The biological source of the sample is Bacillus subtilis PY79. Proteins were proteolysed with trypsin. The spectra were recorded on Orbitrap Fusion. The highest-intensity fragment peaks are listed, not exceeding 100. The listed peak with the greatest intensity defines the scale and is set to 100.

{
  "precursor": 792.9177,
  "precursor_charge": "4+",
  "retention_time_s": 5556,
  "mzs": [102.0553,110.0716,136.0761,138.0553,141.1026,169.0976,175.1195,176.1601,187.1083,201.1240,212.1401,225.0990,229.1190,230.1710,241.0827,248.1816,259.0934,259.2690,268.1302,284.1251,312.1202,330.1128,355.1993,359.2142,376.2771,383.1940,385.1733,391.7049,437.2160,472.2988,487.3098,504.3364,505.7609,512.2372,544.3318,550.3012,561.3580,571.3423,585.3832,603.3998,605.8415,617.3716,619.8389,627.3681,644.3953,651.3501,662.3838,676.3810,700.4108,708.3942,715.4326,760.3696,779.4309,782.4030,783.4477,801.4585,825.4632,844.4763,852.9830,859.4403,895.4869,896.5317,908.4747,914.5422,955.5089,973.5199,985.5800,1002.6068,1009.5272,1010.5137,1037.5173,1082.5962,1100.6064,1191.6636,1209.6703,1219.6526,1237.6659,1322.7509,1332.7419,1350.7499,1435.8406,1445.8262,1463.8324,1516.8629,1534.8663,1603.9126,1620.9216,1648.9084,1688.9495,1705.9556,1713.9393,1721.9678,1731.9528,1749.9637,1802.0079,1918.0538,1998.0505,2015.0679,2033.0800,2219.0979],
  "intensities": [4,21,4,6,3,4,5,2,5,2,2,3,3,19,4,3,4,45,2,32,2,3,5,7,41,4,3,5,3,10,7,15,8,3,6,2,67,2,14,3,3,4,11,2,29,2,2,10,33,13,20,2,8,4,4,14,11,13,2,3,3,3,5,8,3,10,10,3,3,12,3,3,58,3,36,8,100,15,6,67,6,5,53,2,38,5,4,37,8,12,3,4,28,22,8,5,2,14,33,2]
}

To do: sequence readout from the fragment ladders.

Precursor at m/z 792.9177 and 4+, hence neutral mass 3167.642 Da.

y ladder, starting at 19.018 for water plus a proton, read from the C-terminus:
y1 376.2771: +357.2593 = K(+229.16)
y2 504.3364: +128.0593 = Q
y3 561.3580: +57.0216 = G
y4 708.3942: +147.0362 = M(+15.99)
y5 779.4309: +71.0367 = A
y6 908.4747: +129.0438 = E
y7 1037.5173: +129.0426 = E
Between the last y ion and the whole peptide (MH+): 2131.13 = residues left unassigned

b series, reading in from the N-terminus, initial value a proton (1.007):
b1 359.2142: +358.2069 = E with the terminal +229.16
b2 472.2988: +113.0846 = L/I
b3 585.3832: +113.0844 = L/I
b4 700.4108: +115.0276 = maybe D
b5 801.4585: +101.0477 = T
b6 914.5422: +113.0837 = L/I
b7 985.5800: +71.0378 = A
b8 1100.6064: +115.0264 = D
b9 1237.6659: +137.0595 = H
b10 1350.7499: +113.0840 = L/I
b11 1463.8324: +113.0825 = L/I
b12 1534.8663: +71.0339 = A
b13 1648.9084: +114.0421 = N
b14 1749.9637: +101.0553 = T
b16 1918.0538: +168.0901 = a gap, perhaps A + P
b17 2033.0800: +115.0262 = D

b 2033.0800 plus y 1037.5173 differs from the neutral mass plus two protons by 99.06 = V

What the steps support is [+229.1629]-ELL[gap 115.0276]TLADHLLANT[gap 168.0901]DVEEAM[+15.9949]GQK[+229.1629]; they leave the rest open. Read L as L or I.

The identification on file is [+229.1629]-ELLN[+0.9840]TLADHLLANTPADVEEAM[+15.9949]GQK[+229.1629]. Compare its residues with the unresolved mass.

115.0276 Da is N[+0.9840], whose residues add up to 115.027.
168.0901 Da is PA, whose residues add up to 168.090.
Calculated mass 3167.643 Da; observed 3167.642 Da.

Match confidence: firm
Marked peaks:
mz,ion
1237.6659,b9
561.3580,y3
1350.7499,b10
1100.6064,b8
1463.8324,b11
376.2771,y1
1534.8663,b12
1648.9084,b13
1209.6703,a9
700.4108,b4
2033.0800,b17
284.1251,int(PAD)
644.3953,y4-CH4SO
1731.9528,b14-H2O
1749.9637,b14
110.0716,immonium H
715.4326,y5-CH4SO
230.1710,intact tag
504.3364,y2
1322.7509,a10
585.3832,b3
2015.0679,b17-H2O
801.4585,b5
708.3942,y4
844.4763,y6-CH4SO
472.2988,b2
985.5800,b7
973.5199,y7-CH4SO
1219.6526,b9-H2O
779.4309,y5
914.5422,b6
487.3098,y2-NH3
359.2142,b1
1332.7419,b10-H2O
1435.8406,a11
544.3318,y3-NH3
908.4747,y6
1918.0538,b16
1445.8262,b11-H2O
259.0934,int(EE)
1620.9216,a13
383.1940,int(PADV)
169.0976,int(PA)
1721.9678,a14
783.4477,b5-H2O
241.0827,int(EE-H2O)
102.0553,immonium E
229.1190,int(LN[+0.9840])
385.1733,int(TPAD)
1037.5173,y7
437.2160,int(LADH)
141.1026,int(PA-CO)
896.5317,b6-H2O
512.2372,int(PADVE)
1082.5962,b8-H2O
1516.8629,b12-H2O
201.1240,int(LN[+0.9840]-CO)